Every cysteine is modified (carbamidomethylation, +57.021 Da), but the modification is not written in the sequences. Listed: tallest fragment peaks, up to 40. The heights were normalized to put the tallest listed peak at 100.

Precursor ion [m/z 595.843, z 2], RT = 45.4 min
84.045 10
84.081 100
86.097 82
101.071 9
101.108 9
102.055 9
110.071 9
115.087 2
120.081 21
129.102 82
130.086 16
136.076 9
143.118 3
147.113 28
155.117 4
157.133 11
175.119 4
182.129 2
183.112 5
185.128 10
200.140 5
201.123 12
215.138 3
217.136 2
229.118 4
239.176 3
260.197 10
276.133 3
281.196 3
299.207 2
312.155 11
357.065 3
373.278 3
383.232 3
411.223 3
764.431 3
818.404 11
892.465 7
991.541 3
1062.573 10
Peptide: KAVEFQDILK
Confidence: confident
Other candidates: none in contention
Mods: none
Calculated monoisotopic mass: 1189.6707 Da
Intensity explained: 85%
Backbone bonds with an ion: 6 of 9
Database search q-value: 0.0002
Protein: Aspartate ammonia-lyase (aspA, Q8XDS0)
Organism: Escherichia coli
Neutral mass: 1189.671 Da
Residues the ladder does not order: E4-D7
Identified fragments: {"y(1)": 147.113, "y(2)": 260.197, "y(3)": 373.278, "y(7)": 892.465, "y(8)": 991.541, "y(9)": 1062.573, "b(2)": 200.140, "b(3)": 299.207, "b(7)": 818.404, "y(1)-H2O": 129.102, "y(1)-NH3": 130.086, "b(2)-H2O": 182.129, "b(2)-NH3": 183.112, "b(3)-H2O": 281.196, "b(4)-NH3": 411.223, "a(1)": 101.108, "int(VE-CO)": 201.123, "int(VE)": 229.118, "int(FQ)": 276.133, "immonium E-H2O": 84.045, "immonium K-NH3": 84.081, "immonium L/I": 86.097, "immonium Q": 101.071, "immonium E": 102.055, "immonium F": 120.081}

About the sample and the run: Sample organism: Escherichia coli. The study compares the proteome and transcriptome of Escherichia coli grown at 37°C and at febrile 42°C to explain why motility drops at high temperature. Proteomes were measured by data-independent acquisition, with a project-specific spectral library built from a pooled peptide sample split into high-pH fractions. Recorded for this sample: run type: fraction series; material: cells; pool: peptides of all growth temperatures (37°C and 42°C); extract: high pH reversed-phase peptide fraction. Proteins were proteolysed with trypsin. Data were collected on Q Exactive.